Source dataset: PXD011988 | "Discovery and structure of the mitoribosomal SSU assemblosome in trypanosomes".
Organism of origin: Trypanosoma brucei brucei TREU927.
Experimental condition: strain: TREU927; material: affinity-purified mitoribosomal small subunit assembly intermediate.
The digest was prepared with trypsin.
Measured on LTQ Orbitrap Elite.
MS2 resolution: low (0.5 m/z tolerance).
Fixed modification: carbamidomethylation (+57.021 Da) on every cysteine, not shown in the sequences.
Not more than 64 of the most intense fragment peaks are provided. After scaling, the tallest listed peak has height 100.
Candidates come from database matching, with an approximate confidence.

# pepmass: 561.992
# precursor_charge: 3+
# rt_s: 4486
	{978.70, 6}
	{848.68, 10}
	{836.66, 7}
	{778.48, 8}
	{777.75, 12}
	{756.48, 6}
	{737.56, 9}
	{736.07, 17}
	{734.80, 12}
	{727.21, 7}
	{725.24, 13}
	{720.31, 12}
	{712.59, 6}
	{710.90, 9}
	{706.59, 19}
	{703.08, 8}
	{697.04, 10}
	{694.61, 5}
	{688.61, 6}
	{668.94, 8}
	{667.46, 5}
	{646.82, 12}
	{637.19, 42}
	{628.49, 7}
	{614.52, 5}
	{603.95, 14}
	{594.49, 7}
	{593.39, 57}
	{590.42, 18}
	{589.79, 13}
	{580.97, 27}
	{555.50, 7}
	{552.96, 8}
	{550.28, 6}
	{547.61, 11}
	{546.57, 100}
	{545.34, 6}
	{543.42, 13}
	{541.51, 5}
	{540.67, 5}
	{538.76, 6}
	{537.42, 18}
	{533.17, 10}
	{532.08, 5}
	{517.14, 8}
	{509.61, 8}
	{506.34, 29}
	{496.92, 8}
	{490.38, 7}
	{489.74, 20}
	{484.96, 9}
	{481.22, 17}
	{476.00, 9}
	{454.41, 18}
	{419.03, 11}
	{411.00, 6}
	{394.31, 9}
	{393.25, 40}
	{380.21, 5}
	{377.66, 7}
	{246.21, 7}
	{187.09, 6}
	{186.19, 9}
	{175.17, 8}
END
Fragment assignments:
- 175.17: y1
- 186.19: a2
- 246.21: y2
- 393.25: y3
- 394.31: y3 13C
- 419.03: b8²⁺
- 454.41: b9²⁺
- 506.34: y4
- 537.42: b5
- 546.57: b11²⁺
- 580.97: b12-H2O²⁺
- 593.39: y5
- 594.49: y5 13C
- 646.82: b13²⁺
- 688.61: y6-H2O
- 706.59: y6
- 720.31: b14²⁺
- 736.07: y14²⁺
- 737.56: b7
- 777.75: y7
- 836.66: b8
- 848.68: y8
- 978.70: b10
Leading candidate: NVSVHSLVAALSLFAR
Conf.: 99%
Competing matches: nothing close
Modifications: none | Elemental formula: C76H126N22O21 | Explained intensity: 54% | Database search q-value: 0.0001 | Organism: Trypanosoma brucei | Measured neutral mass: 1682.954 Da